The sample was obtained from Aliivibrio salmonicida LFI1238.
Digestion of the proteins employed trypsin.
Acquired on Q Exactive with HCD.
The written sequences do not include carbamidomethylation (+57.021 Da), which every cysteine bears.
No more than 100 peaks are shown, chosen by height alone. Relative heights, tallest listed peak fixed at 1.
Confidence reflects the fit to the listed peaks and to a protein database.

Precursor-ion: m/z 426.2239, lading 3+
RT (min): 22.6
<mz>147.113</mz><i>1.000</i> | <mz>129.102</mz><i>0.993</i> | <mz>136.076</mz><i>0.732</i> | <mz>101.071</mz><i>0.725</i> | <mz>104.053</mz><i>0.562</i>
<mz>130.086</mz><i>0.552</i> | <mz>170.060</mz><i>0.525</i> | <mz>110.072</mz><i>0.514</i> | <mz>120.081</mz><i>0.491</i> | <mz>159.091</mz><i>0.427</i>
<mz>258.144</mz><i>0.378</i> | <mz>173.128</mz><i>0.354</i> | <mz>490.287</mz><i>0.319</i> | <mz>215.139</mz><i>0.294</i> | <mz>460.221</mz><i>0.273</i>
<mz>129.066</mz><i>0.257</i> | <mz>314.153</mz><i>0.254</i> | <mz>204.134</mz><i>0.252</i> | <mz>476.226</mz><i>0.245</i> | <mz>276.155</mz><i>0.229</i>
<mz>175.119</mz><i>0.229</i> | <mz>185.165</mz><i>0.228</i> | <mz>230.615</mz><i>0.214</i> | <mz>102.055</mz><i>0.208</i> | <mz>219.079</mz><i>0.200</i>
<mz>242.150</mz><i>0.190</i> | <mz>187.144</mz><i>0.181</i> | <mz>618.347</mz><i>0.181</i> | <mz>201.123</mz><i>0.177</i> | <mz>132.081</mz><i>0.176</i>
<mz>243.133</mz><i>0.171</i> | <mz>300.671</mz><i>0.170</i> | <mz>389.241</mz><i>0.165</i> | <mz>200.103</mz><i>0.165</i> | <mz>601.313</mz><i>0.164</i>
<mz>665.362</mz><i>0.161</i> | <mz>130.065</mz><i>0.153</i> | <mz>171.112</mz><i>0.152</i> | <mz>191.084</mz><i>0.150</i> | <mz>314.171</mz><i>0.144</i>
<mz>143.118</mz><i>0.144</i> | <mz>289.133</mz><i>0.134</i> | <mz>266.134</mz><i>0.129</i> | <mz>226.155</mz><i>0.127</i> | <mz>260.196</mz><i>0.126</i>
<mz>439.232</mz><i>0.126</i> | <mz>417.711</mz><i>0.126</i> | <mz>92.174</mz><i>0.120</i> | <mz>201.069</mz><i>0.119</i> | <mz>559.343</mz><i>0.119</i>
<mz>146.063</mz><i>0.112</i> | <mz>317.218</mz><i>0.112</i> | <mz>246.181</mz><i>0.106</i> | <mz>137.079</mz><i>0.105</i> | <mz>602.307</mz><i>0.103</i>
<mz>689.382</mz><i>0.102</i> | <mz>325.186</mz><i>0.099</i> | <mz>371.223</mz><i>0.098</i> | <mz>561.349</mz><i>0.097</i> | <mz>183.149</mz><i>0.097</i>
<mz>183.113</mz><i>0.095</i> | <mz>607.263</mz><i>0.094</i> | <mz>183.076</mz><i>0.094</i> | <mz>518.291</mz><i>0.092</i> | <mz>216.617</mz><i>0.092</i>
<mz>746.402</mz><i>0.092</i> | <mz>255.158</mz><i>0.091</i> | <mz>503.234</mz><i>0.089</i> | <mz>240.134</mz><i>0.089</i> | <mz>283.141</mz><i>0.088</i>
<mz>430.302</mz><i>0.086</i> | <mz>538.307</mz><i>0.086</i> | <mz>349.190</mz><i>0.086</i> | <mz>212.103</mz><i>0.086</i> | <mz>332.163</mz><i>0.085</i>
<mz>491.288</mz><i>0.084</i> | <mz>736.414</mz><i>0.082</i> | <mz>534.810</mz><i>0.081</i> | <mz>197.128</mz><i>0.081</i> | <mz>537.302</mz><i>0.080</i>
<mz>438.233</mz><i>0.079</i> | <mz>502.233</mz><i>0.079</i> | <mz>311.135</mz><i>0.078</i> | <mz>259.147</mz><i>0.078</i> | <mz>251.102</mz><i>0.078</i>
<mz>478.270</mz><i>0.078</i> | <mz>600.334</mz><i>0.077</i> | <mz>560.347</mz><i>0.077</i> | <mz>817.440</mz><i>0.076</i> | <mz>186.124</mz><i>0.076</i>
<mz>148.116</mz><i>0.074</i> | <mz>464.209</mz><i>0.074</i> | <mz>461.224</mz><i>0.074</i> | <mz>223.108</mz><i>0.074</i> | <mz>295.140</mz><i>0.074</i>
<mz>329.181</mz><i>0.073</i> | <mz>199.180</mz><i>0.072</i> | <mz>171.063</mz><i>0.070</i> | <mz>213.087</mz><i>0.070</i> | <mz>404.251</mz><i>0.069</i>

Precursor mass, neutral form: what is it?
1275.650 Da. Working: subtract the proton mass 1.00728 from the m/z, then multiply by 3.

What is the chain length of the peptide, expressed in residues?
The peptide has 12 residues.

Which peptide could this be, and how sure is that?
MSIQAGAQTLEK (firm, 99%)

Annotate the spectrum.
101.071  immonium Q
102.055  immonium E
104.053  immonium M
129.102  y1-H2O
130.086  y1-NH3
147.113  y1
148.116  y1+i
191.084  a2
200.103  internal AGA
201.069  b2-H2O
219.079  b2
258.144  y2-H2O
259.147  y2-H2O+i
276.155  y2
300.671  y5-H2O²⁺
314.153  b3-H2O
329.181  internal SIQ
332.163  b3
389.241  y3
460.221  b4
461.224  b4+i
490.287  y4
491.288  y4+i
600.334  y5-H2O
601.313  y5-NH3
618.347  y5
689.382  y6
746.402  y7
817.440  y8
Probable second peptide in the scan: KPEM(+15.99)VIELAVK, charge 3, m/z 424.91; its peaks: b2 226.155, y2 246.181, y3 317.218, y4 430.302, b4 502.233, y5 559.343